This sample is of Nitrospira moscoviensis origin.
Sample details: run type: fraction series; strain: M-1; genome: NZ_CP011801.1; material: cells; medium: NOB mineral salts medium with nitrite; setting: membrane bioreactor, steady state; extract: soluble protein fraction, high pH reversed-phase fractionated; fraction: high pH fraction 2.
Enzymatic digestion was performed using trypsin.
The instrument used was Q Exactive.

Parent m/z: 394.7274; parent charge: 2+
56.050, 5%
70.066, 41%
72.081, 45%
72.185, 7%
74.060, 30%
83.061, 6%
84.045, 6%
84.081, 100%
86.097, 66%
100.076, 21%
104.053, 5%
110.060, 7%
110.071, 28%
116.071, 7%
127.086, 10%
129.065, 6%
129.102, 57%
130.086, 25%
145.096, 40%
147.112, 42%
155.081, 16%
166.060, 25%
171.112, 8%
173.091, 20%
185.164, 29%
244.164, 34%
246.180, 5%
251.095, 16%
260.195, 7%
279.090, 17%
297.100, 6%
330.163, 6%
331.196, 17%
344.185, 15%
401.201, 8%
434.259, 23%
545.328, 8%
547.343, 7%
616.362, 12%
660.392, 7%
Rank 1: ATATISPK, very high
Elemental formula: C34H61N9O12
Monoisotopic mass: 787.4440 Da
Intensity explained: 60%
Bonds covered: 5 of 7
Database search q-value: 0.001
Organism: Nitrospira moscoviensis
Observed mass: 787.440 Da
Order not shown by the fragments: A1-T2, T4-I5
Fragment annotation: 70.066: immonium P, 74.060: immonium T, 84.081: immonium K-NH3, 86.097: immonium L/I, 129.102: y1-H2O, 130.086: y1-NH3, 145.096: a2, 147.112: y1, 155.081: b2-H2O, 173.091: b2, 244.164: y2, 331.196: y3, 545.328: y5, 616.362: y6